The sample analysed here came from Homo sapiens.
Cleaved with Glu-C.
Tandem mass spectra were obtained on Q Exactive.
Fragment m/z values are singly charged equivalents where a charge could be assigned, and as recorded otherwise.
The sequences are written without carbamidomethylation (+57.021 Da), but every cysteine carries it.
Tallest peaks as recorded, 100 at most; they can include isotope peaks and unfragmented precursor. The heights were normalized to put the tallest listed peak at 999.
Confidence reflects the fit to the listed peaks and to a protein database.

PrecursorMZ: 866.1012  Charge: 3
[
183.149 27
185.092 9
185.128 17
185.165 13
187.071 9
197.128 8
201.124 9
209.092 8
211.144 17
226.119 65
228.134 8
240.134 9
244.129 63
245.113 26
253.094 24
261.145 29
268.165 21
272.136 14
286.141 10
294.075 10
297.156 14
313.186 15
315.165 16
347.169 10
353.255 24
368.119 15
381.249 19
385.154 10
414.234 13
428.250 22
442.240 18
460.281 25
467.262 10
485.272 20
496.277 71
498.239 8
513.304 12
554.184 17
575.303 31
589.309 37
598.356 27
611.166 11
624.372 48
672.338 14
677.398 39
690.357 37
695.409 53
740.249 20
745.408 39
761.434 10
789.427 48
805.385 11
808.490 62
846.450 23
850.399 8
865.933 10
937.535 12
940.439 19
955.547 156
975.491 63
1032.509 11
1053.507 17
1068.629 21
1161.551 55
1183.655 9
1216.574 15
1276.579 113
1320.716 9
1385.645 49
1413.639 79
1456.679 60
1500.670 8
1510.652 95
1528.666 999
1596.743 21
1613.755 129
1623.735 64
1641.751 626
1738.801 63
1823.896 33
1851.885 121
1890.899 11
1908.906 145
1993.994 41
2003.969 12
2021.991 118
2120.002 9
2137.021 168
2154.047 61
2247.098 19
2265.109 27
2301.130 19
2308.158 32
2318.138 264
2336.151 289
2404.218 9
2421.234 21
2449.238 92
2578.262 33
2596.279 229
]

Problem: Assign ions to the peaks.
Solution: 261.145 = y2, 460.281 = y4, 575.303 = y5, 745.408 = y7, 955.547 = y9, 1068.629 = y10, 1183.655 = y11, 1320.716 = y12, 272.136 = b2, 442.240 = b4, 589.309 = b5, 690.357 = b6, 789.427 = b7, 846.450 = b8, 975.491 = b9, 1032.509 = b10, 1161.551 = b11, 1276.579 = b12, 1413.639 = b13, 1528.666 = b14, 1641.751 = b15, 1738.801 = b16, 1851.885 = b17, 1908.906 = b18, 2021.991 = b19, 2137.021 = b20, 2265.109 = b21, 2336.151 = b22, 2449.238 = b23, 937.535 = y9-H2O, 1510.652 = b14-H2O, 1623.735 = b15-H2O, 1890.899 = b18-H2O, 2003.969 = b19-H2O, 2120.002 = b20-NH3, 2247.098 = b21-H2O, 2318.138 = b22-H2O, 761.434 = a7, 1385.645 = a13, 1500.670 = a14, 1613.755 = a15, 1823.896 = a17, 1993.994 = a19, 2308.158 = a22, 2421.234 = a23, 2596.279 = parent, 183.149 = int(IP-CO), 185.128 = int(AL), 187.071 = int(GE), 201.124 = int(TV), 211.144 = int(IP), 244.129 = int(DK), 253.094 = int(DH), 268.165 = int(PIG), 286.141 = int(DVA), 315.165 = int(DKA), 368.119 = int(DHD), 381.249 = int(IPIG), 414.234 = int(GIDK), 428.250 = int(IDKA), 496.277 = int(PIGID), 624.372 = int(PIGIDK)

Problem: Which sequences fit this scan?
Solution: RDVAFTVGEGEDHDIPIGIDKALE (confidence 99%)

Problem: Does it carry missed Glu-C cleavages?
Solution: Yes: after E9 and E11 (2 in all).

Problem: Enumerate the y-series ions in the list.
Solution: y2, y4, y5, y7, y9, y10, y11 and y12.

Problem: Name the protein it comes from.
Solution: Peptidyl-prolyl cis-trans isomerase FKBP5 (FKBP5, Q13451), residues 184 to 207.

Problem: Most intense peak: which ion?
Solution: At m/z 1528.666: b14, corresponding to the first 14 residues (RDVAFTVGEGEDHD), charge 1+.